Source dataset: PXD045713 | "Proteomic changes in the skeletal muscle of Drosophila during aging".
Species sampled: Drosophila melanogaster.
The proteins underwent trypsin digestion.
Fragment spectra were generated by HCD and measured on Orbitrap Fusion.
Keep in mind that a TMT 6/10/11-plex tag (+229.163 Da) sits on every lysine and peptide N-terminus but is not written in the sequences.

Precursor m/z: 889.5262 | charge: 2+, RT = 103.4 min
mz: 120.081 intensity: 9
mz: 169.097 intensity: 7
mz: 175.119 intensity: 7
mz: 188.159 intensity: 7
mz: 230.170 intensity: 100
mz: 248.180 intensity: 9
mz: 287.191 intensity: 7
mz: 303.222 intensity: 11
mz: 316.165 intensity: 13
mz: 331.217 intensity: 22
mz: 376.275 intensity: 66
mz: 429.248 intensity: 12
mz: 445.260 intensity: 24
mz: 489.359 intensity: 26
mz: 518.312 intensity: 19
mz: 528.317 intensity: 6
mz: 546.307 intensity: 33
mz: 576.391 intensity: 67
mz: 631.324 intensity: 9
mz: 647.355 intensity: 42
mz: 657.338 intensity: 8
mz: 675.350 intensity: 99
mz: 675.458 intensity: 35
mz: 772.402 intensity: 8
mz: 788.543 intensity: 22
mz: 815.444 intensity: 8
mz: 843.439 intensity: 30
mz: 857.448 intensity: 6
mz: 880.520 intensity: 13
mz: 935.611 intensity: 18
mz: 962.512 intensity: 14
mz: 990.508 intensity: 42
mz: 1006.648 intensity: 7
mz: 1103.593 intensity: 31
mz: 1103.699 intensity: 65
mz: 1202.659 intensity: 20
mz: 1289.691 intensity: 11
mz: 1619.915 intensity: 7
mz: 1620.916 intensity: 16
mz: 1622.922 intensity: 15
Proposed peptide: TNTEPAFLVSLK - 99%
Elemental formula: C76[13C]8H138N16[15N]2O23; Theoretical neutral mass: 1777.0391 Da; Mass error: -0.7 ppm; Backbone bonds with an ion: 11 of 11; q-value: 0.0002; Source protein: Protein Obscurin (Obsc, A8DYP0); Protein's organism: Drosophila melanogaster; Stretches of unproven order: none
Peak annotations:
120.08 → imm. F
169.10 → int. PA
230.17 → cleaved tag
303.22 → a1
316.17 → int. PAF
331.22 → b1
376.28 → y1
429.25 → int. PAFL
445.26 → b2
489.36 → y2
518.31 → a3
528.32 → int. PAFLV
546.31 → b3
576.39 → y3
647.36 → a4
657.34 → b4-H2O
675.35 → b4
675.46 → y4
772.40 → b5
788.54 → y5
815.44 → a6
843.44 → b6
880.52 → prec-H2O 2+
935.61 → y6
962.51 → a7
990.51 → b7
1006.65 → y7
1103.59 → b8
1103.70 → y8
1202.66 → b9
1289.69 → b10